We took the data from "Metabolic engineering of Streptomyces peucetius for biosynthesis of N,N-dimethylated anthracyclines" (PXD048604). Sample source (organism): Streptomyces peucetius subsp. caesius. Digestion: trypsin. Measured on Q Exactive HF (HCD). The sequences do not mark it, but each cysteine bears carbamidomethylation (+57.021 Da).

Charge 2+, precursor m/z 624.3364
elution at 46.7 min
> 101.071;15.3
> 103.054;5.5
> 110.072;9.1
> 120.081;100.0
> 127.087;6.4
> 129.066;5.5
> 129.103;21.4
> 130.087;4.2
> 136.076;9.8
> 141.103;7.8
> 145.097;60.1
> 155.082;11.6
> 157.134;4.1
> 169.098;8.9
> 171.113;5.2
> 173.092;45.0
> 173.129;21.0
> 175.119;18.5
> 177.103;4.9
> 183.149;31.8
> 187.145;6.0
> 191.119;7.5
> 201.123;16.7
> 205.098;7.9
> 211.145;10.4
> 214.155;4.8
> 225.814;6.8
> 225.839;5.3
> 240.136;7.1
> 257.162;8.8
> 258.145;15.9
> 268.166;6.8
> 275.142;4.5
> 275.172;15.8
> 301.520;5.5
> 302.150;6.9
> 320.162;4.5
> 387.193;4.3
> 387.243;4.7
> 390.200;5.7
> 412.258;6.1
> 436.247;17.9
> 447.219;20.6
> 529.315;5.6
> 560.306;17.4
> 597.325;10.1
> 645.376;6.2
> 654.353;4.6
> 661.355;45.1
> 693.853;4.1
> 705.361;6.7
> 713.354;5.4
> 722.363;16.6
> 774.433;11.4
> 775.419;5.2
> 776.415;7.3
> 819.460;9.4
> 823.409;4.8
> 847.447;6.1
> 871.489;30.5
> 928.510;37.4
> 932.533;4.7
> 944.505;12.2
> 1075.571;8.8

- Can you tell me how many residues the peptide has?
  12 residues in total.

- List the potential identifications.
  {"TAFGPITLGDQK": 0.99}

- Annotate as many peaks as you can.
  101.07 (Q immonium), 120.08 (F immonium), 129.10 (y1-H2O), 130.09 (y1-NH3), 145.10 (a2), 155.08 (b2-H2O), 171.11 (int. LG), 173.09 (b2), 177.10 (int. FG-CO), 183.15 (int. PI-CO), 205.10 (int. FG), 211.15 (int. PI), 257.16 (y2-H2O), 258.15 (y2-NH3), 268.17 (int. GPI), 275.17 (y2), 302.15 (b3-H2O), 320.16 (b3), 390.20 (y3), 436.25 (y8^2+), 447.22 (y4), 560.31 (y5), 597.33 (int. PITLGD), 661.36 (y6), 774.43 (y7), 871.49 (y8), 928.51 (y9), 1075.57 (y10)

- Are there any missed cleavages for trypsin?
  Zero missed sites.